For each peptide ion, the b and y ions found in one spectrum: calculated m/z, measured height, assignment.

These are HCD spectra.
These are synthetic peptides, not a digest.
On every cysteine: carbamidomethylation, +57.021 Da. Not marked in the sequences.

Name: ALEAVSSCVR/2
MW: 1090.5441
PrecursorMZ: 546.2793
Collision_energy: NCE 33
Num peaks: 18
175.119 90 y1
185.128 513 b2
274.187 26 y2
304.645 16 y5(2+)
314.171 272 b3
354.179 20 y6(2+)
385.208 184 b4
434.218 62 y3
454.219 6 y8(2+)
484.277 28 b5
510.761 29 y9(2+)
521.250 226 y4
571.309 6 b6
608.282 999 y5
707.350 524 y6
778.388 607 y7
907.430 556 y8
1020.514 10 y9

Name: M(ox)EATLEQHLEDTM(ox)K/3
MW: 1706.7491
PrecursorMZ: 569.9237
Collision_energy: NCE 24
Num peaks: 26
147.113 36 y1
277.085 280 b2
294.148 10 y2
348.122 157 b3
395.196 95 y3
445.208 76 y7(2+)
449.170 37 b4
478.711 53 b8(2+)
509.237 82 y8(2+)
510.223 31 y4
535.253 27 b9(2+)
562.254 19 b5
573.758 205 y9(2+)
599.774 13 b10(2+)
630.300 222 y10(2+)
639.265 75 y5
657.288 45 b11(2+)
680.824 529 y11(2+)
691.297 30 b6
716.343 999 y12(2+)
752.349 79 y6
780.864 165 y13(2+)
819.355 10 b7
889.408 39 y7
1017.467 11 y8
1146.510 6 y9

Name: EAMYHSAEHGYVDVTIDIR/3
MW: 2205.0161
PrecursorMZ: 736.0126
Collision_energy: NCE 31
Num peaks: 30
175.119 120 y1
201.087 185 b2
288.203 999 y2
332.127 88 b3
403.230 39 y3
516.314 50 y4
528.714 61 b9(2+)
557.225 256 b10(2+)
617.362 162 y5
632.250 57 b5
638.756 107 b11(2+)
644.338 63 y11(2+)
716.430 205 y6
719.282 36 b6
744.378 40 y13(2+)
745.804 171 b13(2+)
787.894 95 y14(2+)
790.319 20 b7
795.338 24 b14(2+)
831.457 403 y7
856.424 150 y15(2+)
919.361 114 b8
930.525 230 y8
937.955 84 y16(2+)
1003.475 60 y17(2+)
1093.589 82 y9
1113.442 22 b10
1150.610 210 y10
1287.669 50 y11
1487.749 26 y13

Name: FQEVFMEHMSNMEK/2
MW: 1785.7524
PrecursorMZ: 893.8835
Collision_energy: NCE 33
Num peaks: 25
147.113 141 y1
276.134 999 b2
405.177 735 b3
407.196 74 y3
504.245 137 b4
521.239 69 y4
568.730 49 y9(2+)
608.271 333 y5
642.265 81 y10(2+)
651.314 40 b5
691.799 44 y11(2+)
739.311 304 y6
756.309 84 b12(2+)
756.320 84 y12(2+)
820.349 75 y13(2+)
876.370 433 y7
1005.413 297 y8
1048.456 51 b8
1136.453 410 y9
1179.496 35 b9
1266.528 90 b10
1283.522 595 y10
1382.590 223 y11
1511.612 306 b12
1511.633 306 y12

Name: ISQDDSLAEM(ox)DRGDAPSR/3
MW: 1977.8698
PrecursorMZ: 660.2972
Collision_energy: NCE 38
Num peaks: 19
175.119 230 y1
201.123 124 b2
359.204 106 y3
379.699 278 y7(2+)
430.241 999 y4
437.212 51 y8(2+)
510.730 63 y9(2+)
545.268 18 y5
575.251 72 y10(2+)
602.289 90 y6
610.770 217 y11(2+)
667.312 62 y12(2+)
710.828 156 y13(2+)
758.390 67 y7
768.341 168 y14(2+)
825.855 175 y15(2+)
859.370 28 b16(2+)
933.400 115 y17(2+)
1221.494 23 b11